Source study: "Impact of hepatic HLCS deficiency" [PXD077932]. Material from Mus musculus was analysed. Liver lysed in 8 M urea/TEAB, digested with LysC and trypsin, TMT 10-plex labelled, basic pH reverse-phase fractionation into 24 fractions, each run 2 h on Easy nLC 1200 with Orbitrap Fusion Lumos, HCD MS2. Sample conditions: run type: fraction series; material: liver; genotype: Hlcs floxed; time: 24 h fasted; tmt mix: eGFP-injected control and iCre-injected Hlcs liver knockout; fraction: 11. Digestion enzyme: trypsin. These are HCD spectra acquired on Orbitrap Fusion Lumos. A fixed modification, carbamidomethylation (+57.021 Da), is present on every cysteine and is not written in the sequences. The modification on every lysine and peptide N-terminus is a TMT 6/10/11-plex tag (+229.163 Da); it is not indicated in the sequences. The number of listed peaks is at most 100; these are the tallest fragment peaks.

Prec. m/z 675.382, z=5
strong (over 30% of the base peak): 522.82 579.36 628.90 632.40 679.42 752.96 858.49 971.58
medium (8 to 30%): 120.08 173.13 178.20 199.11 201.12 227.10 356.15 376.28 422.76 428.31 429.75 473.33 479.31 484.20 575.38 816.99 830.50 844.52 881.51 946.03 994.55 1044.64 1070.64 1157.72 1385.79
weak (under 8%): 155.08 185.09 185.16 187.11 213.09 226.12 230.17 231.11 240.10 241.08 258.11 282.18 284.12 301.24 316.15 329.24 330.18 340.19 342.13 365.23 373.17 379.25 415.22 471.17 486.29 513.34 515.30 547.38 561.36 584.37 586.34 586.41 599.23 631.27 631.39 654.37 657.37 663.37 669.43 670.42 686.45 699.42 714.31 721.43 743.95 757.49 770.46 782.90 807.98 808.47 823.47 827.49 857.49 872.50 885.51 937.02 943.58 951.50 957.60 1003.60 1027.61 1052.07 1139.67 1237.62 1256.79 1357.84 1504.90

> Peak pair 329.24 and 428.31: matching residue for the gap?
gap=99.07; residue=valine (V); residue mass=99.07

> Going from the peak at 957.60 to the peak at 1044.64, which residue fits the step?
A gap of 87.04 fits serine (S), residue mass 87.03.

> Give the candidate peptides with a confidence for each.
VVFGPELVSLDPEEQFTVLSLSAGRPK
Conf.: 99%

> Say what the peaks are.
858.49 [b6] | 632.40 [b4] | 579.36 [y9^2] | 679.42 [y11^2] | 752.96 [y12^2] | 522.82 [y8^2] | 971.58 [b7] | 628.90 [y10^2] | 227.10 [int(PE)] | 881.51 [y14^2] | 575.38 [b3] | 473.33 [y2] | 1044.64 [y8] | 816.99 [y13^2] | 428.31 [b2] | 1157.72 [y9] | 173.13 [int(SL-CO)] | 356.15 [int(PEE)] | 844.52 [y6] | 484.20 [int(PEEQ)] | 994.55 [y16^2] | 830.50 [a6] | 1385.79 [b11] | 120.08 [imm F] | 479.31 [y7^2] | 946.03 [y15^2] | 376.28 [y1] | 199.11 [int(PE-CO)] | 1070.64 [b8] | 201.12 [int(SL)] | 422.76 [y6^2] | 1139.67 [b9-H2O] | 230.17 [whole tag] | 329.24 [b1] | 957.60 [y7] | 663.37 [y16^3] | 808.47 [y13-NH3^2] | 1256.79 [y10] | 943.58 [a7] | 316.15 [int(SLD)] | 872.50 [y14-H2O^2] | 827.49 [y6-NH3] | 342.13 [int(DPE)] | 631.27 [int(PEEQF)] | 743.95 [y12-H2O^2] | 1357.84 [y11] | 240.10 [int(EQ-H2O)] | 686.45 [y4] | 301.24 [a1] | 282.18 [y6^3] | 284.12 [int(GPE)] | 670.42 [y11-H2O^2] | 807.98 [y13-H2O^2] | 185.09 [int(DP-CO)] | 757.49 [y5] | 1504.90 [y12] | 155.08 [int(GP)] | 1027.61 [y8-NH3] | 669.43 [y4-NH3] | 471.17 [int(DPEE)] | 937.02 [y15-H2O^2] | 187.11 [int(VS)] | 258.11 [int(EQ)] | 547.38 [a3] | 213.09 [int(DP)] | 415.22 [int(VSLD)] | 1052.07 [y17^2] | 379.25 [y5^2] | 340.19 [int(PEL)]

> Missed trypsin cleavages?
None were missed.